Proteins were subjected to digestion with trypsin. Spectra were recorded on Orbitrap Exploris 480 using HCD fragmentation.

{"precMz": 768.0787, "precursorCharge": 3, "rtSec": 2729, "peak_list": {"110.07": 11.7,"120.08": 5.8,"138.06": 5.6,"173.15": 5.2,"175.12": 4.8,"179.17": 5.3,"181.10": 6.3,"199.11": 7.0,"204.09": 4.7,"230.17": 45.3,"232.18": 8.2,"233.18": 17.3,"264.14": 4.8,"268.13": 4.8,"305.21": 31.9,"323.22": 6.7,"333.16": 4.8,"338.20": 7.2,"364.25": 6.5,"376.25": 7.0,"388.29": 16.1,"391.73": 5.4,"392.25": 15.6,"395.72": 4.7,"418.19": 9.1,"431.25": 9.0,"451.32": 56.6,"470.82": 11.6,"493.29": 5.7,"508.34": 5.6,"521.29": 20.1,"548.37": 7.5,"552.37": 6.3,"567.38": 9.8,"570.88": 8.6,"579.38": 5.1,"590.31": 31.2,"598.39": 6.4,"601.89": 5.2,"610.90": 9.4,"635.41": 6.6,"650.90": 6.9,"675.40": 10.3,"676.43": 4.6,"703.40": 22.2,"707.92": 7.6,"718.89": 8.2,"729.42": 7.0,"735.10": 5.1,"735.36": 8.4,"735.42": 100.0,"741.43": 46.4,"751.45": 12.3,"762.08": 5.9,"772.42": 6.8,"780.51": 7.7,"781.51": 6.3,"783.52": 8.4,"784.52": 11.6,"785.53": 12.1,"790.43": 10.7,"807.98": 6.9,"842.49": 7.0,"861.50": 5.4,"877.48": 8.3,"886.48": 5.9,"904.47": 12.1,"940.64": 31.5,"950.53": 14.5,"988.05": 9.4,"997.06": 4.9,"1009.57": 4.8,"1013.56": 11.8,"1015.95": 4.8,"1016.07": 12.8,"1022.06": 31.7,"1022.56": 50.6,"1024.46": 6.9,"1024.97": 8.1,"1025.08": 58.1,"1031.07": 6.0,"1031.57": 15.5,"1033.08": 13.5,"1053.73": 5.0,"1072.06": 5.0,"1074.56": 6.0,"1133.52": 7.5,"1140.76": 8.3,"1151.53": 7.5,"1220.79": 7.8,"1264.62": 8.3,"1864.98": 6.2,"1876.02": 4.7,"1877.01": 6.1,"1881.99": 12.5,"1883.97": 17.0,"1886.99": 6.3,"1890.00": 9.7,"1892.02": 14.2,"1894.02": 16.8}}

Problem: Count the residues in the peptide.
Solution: It has 12 residues.

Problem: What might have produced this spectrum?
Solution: (+304.21)-SES(+79.97)LSNC(+57.02)SIGK(+304.21)K(+304.21)
Certainty: fairly confident, 95%

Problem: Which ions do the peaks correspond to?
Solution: whole tag = 305.21 | a1 = 364.25 | b1 = 392.25 | y1 = 451.32 | y3^2 = 470.82 | a2 = 493.29 | b2 = 521.29 | y5^2 = 570.88 | b3-H3PO4 = 590.31 | y6^2 = 650.90 | b4-H3PO4 = 703.40 | y7^2 = 707.92 | prec-H3PO4^3 = 735.42 | prec-H2O^3 = 762.08 | b5-H3PO4 = 790.43 | y9^2 = 807.98 | y10-H3PO4^2 = 842.49 | b11-H3PO4^2 = 877.48 | b6-H3PO4 = 904.47 | y3 = 940.64 | y4 = 1053.73 | y5 = 1140.76 | b8-H3PO4 = 1151.53 | b9-H3PO4 = 1264.62

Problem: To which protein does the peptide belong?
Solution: Ankyrin repeat and SAM domain-containing protein 1A (ANKS1A, Q92625), residues 645 to 656.

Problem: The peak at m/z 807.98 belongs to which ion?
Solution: m/z 807.98 is due to y9^2, that is, the last 9 residues (LSNCSIGKK), charge 2+.